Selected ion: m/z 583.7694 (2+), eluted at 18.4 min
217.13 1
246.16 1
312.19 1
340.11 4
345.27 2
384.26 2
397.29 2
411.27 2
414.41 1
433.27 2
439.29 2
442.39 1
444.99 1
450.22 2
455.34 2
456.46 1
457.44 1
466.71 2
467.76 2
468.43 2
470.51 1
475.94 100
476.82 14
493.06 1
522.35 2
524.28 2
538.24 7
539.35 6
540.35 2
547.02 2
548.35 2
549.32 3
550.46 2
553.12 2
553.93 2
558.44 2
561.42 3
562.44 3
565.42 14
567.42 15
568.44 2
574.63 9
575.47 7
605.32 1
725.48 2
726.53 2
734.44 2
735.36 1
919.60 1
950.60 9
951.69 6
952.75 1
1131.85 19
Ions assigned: 433.27 [y4], 475.94 [y8 2+], 574.63 [precursor-H2O 2+], 950.60 [y8], 951.69 [y8 13C]
Shortlist:
1. TDPQYEGQTK, probability 98%
Mass error: -0.8 ppm
Matched intensity: 45%
Backbone bonds with an ion: 2 of 9
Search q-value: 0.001
Protein match: DNA gyrase subunit B (gyrB, A0AAE2EI89)
Neutral mass: 1165.524 Da
Specificity: one end was not made by the enzyme

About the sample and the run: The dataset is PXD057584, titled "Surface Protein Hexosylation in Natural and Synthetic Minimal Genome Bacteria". The study's record names Mycoplasmoides genitalium G37 and Mycoplasma mycoides subsp. capri str. GM12. Proteins were digested with trypsin. MS/MS acquired on LTQ Orbitrap Velos Pro. Fragments were measured at unit resolution, so match them within 0.5 m/z.